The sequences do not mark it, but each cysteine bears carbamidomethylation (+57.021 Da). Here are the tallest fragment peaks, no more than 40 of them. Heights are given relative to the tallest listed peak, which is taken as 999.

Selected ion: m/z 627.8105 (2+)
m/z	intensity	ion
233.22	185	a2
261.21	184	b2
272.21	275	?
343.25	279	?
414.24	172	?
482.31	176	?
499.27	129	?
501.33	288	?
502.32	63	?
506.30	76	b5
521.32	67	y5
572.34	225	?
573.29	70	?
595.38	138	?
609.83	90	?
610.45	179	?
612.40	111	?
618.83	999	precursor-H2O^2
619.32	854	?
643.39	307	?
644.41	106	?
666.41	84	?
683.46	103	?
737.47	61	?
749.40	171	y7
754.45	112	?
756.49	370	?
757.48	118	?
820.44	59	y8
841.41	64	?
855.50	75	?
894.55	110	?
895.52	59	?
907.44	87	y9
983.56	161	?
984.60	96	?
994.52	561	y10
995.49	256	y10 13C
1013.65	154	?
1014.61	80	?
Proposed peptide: LFSSADLDTASK, probability 90%
Mods: none; Molecular formula: C54H87N13O21; Theoretical neutral mass: 1253.6139 Da; Precursor mass error: -6.0 ppm; Backbone bonds with an ion: 5 of 11; Source protein: MIR domain-containing protein (AB1Y20_000761, A0AB34K5R9); Protein's organism: Prymnesium parvum; Measured neutral mass: 1253.606 Da; Residues the ladder does not order: L1-F2, D6-L7, D8-K12

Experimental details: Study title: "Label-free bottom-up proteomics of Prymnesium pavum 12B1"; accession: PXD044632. Species of origin: Prymnesium parvum. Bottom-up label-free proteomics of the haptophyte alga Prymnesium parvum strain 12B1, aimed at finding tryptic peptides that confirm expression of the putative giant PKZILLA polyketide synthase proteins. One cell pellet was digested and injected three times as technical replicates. Recorded for this sample: strain: 12B1; material: lyophilized cell pellet; extract: tryptic peptides (urea/SDS lysate). Proteolysis: trypsin. Instrument and fragmentation method: Orbitrap Fusion, CID. Fragment m/z values are accurate only to about 0.5.